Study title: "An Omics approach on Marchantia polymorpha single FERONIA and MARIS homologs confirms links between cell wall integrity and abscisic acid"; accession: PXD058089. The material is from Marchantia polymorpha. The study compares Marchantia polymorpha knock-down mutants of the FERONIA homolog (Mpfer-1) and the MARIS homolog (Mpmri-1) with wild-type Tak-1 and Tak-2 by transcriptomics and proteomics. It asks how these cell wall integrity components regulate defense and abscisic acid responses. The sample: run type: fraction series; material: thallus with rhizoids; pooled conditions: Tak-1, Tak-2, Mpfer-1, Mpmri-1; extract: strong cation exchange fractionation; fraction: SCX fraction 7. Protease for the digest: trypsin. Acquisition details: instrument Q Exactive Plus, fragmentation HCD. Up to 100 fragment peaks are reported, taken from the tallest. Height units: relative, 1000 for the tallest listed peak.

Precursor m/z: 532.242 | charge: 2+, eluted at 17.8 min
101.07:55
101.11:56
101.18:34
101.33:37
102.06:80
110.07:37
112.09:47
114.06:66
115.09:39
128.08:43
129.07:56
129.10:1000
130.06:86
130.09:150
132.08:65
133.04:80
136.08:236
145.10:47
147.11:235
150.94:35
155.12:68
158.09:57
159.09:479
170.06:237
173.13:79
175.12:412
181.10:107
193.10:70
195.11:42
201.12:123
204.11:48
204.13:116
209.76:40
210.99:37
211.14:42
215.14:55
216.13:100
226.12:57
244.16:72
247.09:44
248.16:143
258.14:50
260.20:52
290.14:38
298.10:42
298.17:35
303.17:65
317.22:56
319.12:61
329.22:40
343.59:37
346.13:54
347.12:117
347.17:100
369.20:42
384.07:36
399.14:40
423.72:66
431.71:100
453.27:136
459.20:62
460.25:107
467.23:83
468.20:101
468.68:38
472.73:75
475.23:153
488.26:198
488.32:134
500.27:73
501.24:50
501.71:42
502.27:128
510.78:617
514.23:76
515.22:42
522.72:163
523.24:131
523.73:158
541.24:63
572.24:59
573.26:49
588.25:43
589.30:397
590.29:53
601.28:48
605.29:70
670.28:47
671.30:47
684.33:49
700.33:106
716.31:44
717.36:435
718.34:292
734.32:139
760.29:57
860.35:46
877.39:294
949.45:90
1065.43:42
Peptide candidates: {"WC(cam)QTANGAR": "99%"}
PTMs: carbamidomethylation on C2 | Intensity explained: 28% | Cleavages seen: 6 of 8 | Neutral mass: 1062.469 Da
Annotation: 175.12: y1 | 303.17: y3 | 488.26: y5 | 589.30: y6 | 717.36: y7 | 877.39: y8 | 347.12: b2 | 158.09: y1-NH3 | 700.33: y7-NH3 | 319.12: a2 | 523.24: p-H2O++ | 523.73: p-NH3++ | 101.07: Q immonium | 112.09: R-NH3 immonium | 133.04: C(cam) immonium | 159.09: W immonium